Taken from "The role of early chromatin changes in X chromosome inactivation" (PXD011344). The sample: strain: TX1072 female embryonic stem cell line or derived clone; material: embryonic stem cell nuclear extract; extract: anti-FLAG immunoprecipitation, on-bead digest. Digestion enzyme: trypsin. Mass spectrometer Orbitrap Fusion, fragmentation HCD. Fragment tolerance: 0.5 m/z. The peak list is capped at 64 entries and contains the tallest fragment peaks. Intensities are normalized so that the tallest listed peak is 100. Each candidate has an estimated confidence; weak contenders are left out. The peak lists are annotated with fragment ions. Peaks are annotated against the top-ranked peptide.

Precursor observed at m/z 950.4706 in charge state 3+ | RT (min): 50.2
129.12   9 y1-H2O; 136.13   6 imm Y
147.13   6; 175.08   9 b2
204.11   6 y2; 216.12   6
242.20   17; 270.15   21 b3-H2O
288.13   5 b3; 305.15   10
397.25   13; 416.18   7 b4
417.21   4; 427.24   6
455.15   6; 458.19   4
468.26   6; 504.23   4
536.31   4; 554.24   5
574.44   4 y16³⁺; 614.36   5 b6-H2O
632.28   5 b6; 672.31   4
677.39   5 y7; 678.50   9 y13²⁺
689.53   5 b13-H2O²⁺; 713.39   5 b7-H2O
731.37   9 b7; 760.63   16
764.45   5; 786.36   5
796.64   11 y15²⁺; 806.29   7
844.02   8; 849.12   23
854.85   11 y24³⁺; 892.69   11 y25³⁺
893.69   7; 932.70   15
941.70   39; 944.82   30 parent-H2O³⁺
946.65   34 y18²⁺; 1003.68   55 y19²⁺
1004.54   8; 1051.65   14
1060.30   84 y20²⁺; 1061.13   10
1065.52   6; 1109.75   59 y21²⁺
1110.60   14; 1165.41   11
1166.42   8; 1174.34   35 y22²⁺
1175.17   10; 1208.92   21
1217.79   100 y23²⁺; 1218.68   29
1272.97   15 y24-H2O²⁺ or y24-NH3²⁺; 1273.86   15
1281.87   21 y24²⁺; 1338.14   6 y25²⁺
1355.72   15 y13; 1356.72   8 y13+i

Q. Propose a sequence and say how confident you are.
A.
1. SSLQSEVLNGNEHVGFGFNRPYAAAGK [99%]